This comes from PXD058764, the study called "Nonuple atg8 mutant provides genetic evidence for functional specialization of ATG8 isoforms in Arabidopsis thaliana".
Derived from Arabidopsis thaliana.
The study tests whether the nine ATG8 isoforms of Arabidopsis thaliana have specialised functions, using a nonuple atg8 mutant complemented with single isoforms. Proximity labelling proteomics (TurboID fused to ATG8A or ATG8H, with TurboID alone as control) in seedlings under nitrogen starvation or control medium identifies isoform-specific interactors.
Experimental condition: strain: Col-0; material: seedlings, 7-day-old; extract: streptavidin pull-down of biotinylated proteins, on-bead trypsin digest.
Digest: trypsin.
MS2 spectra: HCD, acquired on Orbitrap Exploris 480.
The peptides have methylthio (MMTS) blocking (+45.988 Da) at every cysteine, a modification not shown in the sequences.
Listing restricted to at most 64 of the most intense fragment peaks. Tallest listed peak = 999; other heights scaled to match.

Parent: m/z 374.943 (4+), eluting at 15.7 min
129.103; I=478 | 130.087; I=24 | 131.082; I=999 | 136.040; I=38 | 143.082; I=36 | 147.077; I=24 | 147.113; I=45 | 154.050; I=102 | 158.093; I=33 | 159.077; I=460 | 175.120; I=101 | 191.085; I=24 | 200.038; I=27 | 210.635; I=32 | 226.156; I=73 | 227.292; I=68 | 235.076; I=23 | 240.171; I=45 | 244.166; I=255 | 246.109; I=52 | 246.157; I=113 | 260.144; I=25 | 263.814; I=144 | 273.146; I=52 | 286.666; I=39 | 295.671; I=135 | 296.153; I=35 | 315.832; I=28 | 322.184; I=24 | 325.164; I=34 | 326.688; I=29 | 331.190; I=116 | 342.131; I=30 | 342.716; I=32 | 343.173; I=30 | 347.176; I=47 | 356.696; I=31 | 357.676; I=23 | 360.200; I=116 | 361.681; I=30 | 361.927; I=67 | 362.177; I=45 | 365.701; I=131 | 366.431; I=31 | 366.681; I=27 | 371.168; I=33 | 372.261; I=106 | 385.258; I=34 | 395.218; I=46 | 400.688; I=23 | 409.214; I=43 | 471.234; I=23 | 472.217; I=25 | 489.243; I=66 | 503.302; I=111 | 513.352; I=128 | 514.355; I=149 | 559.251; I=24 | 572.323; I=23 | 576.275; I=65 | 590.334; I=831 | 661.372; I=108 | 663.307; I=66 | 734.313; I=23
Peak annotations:
- 175.120: y1 +R
- 246.157: y2 +A
- 360.200: y3 +N
- 489.243: y4 +E
- 576.275: y5 +S
- 663.307: y6 +S
- 400.688: y7 2+ +H
- 129.103: b2 2+ +KK
- 158.093: y1-NH3
- 343.173: y3-NH3
- 471.234: y4-H2O
- 472.217: y4-NH3
- 559.251: y5-NH3
- 240.171: b2-NH3
- 409.214: b7-NH3 2+
Possible peptides: {"KKPEDVHSSENAR": 0.99}
Molecular formula: C61H101N21O23
Monoisotopic mass: 1495.7379 Da
Matched intensity: 20%
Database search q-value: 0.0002
Measured neutral mass: 1495.743 Da
Order not shown by the fragments: P3-V6